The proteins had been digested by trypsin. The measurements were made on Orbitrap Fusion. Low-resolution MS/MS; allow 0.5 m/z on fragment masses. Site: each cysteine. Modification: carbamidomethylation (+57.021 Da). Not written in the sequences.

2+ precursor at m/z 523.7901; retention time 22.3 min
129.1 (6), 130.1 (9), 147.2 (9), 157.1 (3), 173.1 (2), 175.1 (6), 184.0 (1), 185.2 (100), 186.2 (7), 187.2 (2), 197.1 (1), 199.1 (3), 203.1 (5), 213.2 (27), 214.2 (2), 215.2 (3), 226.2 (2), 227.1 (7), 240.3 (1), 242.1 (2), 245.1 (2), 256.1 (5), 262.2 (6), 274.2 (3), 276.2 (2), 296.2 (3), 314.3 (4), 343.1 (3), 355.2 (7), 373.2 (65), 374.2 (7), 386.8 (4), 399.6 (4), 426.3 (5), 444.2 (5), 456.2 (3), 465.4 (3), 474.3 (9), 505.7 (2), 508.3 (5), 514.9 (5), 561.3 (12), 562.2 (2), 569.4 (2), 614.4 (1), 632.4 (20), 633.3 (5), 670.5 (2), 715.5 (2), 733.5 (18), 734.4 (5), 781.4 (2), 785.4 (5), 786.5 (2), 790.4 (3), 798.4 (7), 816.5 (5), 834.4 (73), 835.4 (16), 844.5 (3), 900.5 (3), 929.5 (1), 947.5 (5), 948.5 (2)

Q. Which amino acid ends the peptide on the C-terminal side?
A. K = lysine.

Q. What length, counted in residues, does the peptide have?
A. The peptide is 10 residues long.

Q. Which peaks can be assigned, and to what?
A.
129.1: y1-H2O
130.1: y1-NH3
147.2: y1
185.2: a2
213.2: b2
276.2: y2
296.2: b3-H2O
314.3: b3
355.2: y3-H2O
373.2: y3
374.2: y3 M+1
456.2: y4-H2O
474.3: y4
514.9: precursor-H2O^2
561.3: y5
562.2: y5 M+1
632.4: y6
633.3: y6 M+1
733.5: y7
734.4: y7 M+1
816.5: y8-H2O
834.4: y8
835.4: y8 M+1
900.5: b9
929.5: y9-H2O
947.5: y9
948.5: y9 M+1

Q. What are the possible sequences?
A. VITTASTPEK, 99%

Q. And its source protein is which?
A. Quinone oxidoreductase (MSMEG_3106, A0QWY3), residues 181 to 190 (shared; other genes: 1).

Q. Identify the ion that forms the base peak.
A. Ion a2 is the peak at m/z 185.2: the first 2 residues (VI), charge 1+, minus CO.